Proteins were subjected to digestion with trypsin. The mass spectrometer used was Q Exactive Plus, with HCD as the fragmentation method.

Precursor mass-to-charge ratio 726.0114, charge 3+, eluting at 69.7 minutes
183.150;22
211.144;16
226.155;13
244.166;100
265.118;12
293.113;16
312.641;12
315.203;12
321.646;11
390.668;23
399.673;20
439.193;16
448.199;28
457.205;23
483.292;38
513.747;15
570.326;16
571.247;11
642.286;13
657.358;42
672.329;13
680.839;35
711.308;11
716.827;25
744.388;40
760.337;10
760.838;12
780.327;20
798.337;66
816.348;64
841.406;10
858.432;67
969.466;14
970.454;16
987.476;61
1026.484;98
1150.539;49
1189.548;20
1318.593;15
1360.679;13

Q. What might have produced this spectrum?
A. HSTTGSASSPLYENSSSPAAPK (confident, 99%)

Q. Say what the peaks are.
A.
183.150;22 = PL-CO internal
211.144;16 = PL internal
226.155;13 = y2-H2O
244.166;100 = y2
265.118;12 = YE-CO internal
293.113;16 = YE internal
312.641;12 = b7-H2O++
315.203;12 = y3
321.646;11 = b7++
390.668;23 = n/a
399.673;20 = b9-H2O++
439.193;16 = n/a
448.199;28 = b10-H2O++
457.205;23 = b10++
483.292;38 = y5
513.747;15 = b11++
570.326;16 = y6
571.247;11 = b6
642.286;13 = b7
657.358;42 = y7
672.329;13 = y13-NH3++
680.839;35 = y13++
711.308;11 = b8-H2O
716.827;25 = b14++
744.388;40 = y8
760.337;10 = b15++
760.838;12 = b15++ iso1
780.327;20 = n/a
798.337;66 = b9-H2O
816.348;64 = b9
841.406;10 = y9-NH3
858.432;67 = y9
969.466;14 = y10-H2O
970.454;16 = y10-NH3
987.476;61 = y10
1026.484;98 = b11
1150.539;49 = y11
1189.548;20 = b12
1318.593;15 = b13
1360.679;13 = y13

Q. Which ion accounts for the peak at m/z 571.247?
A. Peak m/z 571.247 -> b6: the first 6 residues (HSTTGS), charge 1+.

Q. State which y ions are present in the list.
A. y2, y3, y5, y6, y7, y8, y9, y10, y11 and y13.

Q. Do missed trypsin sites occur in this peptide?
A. No missed sites.

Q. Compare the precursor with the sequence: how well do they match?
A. Calculation gives m/z 726.0099, hence an error of +2.0 ppm.